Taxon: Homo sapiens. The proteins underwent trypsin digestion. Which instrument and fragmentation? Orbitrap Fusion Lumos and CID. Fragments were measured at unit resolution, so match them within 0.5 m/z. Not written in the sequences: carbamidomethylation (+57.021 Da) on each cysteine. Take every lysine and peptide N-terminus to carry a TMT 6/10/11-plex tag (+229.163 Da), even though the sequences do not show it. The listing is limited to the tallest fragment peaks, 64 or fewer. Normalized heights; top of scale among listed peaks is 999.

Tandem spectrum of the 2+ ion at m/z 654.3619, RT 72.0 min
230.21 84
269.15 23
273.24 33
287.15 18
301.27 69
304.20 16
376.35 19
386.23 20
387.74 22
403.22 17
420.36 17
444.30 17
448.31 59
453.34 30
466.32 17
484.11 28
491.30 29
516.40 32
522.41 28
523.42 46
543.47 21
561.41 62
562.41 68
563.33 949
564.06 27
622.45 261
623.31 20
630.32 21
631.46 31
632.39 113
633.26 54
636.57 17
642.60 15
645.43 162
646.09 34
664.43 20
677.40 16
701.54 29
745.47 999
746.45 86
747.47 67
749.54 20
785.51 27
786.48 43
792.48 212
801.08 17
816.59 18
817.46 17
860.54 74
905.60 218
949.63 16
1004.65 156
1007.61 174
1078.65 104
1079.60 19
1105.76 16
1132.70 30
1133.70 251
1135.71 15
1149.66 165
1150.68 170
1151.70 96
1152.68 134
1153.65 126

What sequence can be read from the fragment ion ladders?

The neutral mass is 1306.709 Da for the 2+ precursor at m/z 654.3619.

From the C-terminus, the y series, with water plus one proton (19.018) as its origin:
y2 304.20: +285.18 = a gap consistent with E + R, or V + W
y4 516.40: +212.20 = a gap consistent with D + P, or L/I + V
y6 745.47: +229.07 = a gap consistent with D + N, or Q + T
y7 860.54: +115.07 = D
y8 1007.61: +147.07 = F
The whole peptide (MH+) lies 300.11 above the last y ion, matching A with the terminal +229.16

b ions, from the N-terminus, starting at a proton (1.007):
b1 301.27: +300.26 = A with the terminal +229.16
b2 448.31: +147.04 = F
b3 563.33: +115.02 = D
b4 664.43: +101.10 = T
b5 792.48: +128.05 = Q
b6 905.60: +113.12 = L/I
b7 1004.65: +99.05 = V
b8 1133.70: +129.05 = E
MH+ minus water minus the last b ion: 156.01 = R

Record: peptide AFDTQLVER, matched; mass 1306.708 Da, calculated. The masses do not tell L from I, so that choice is not read from the ladders.

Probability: 99%
Annotation: y2 at 304.20 | y4 at 516.40 | y6 at 745.47 | y7 at 860.54 | y8 at 1007.61 | b1 at 301.27 | b2 at 448.31 | b3 at 563.33 | b4 at 664.43 | b5 at 792.48 | b6 at 905.60 | b7 at 1004.65 | b8 at 1133.70 | y3-NH3 at 386.23 | a1 at 273.24 | a2 at 420.36 | precursor-H2O^2 at 645.43 | y6 isotope at 746.45